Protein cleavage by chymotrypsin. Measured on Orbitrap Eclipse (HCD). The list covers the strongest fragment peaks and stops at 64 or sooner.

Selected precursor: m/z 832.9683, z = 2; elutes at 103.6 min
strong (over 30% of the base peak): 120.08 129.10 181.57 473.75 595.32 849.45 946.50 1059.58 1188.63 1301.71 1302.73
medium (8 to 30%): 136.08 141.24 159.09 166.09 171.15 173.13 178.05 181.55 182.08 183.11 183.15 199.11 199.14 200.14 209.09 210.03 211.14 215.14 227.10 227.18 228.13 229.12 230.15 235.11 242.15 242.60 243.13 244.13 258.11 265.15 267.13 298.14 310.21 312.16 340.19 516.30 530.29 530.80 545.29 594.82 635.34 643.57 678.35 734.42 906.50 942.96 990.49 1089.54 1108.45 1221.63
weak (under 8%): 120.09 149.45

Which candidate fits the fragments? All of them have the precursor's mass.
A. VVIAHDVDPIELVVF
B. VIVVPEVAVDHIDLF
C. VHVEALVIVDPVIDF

Select A (VVIAHDVDPIELVVF).

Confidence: 99%
Identified fragments: 1188.63 = b11+, 849.45 = b8+, 473.75 = b9++, 120.08 = immonium F, 1059.58 = b10+, 946.50 = b9+, 595.32 = b11++ iso1, 1301.71 = b12+, 340.19 = int. PIE, 594.82 = b11++, 734.42 = b7+, 166.09 = y1+, 635.34 = b6+, 265.15 = y2+, 312.16 = int. VDP, 530.29 = b10++, 199.14 = b2+, 171.15 = a2+